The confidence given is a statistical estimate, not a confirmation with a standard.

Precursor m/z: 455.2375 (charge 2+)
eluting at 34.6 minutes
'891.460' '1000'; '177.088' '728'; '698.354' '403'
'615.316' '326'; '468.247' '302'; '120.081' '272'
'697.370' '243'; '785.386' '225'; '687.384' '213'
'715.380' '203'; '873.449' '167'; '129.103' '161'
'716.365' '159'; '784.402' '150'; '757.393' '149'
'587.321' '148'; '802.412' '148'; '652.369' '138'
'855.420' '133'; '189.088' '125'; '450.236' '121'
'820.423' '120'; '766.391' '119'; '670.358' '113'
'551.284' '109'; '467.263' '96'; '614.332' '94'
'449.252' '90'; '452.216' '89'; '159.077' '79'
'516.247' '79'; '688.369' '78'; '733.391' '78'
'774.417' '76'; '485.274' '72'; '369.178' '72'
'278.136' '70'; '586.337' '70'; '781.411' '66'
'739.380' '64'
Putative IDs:
1. QEKVFTSA (prob. 99%)
Formula: C40H64N10O14
Theoretical neutral mass: 908.4603 Da
Matched intensity: 44%
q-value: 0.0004
Species: Homo sapiens
Peak assignments:
m/z 120.081: immonium F
m/z 159.077: y2-H2O
m/z 177.088: y2
m/z 189.088: internal TS
m/z 278.136: y3
m/z 369.178: b3-NH3
m/z 467.263: b4-H2O
m/z 468.247: b4-NH3
m/z 485.274: b4
m/z 614.332: b5-H2O
m/z 615.316: b5-NH3
m/z 652.369: y6
m/z 715.380: b6-H2O
m/z 716.365: b6-NH3
m/z 733.391: b6
m/z 781.411: y7
m/z 802.412: b7-H2O
m/z 820.423: b7

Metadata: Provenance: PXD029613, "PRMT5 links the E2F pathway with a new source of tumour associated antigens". The origin of the sample is Homo sapiens. The sample: strain: HCT116; material: colon cancer cells. A protease was not used on the sample before the peptides were measured. Run on Orbitrap Fusion Lumos.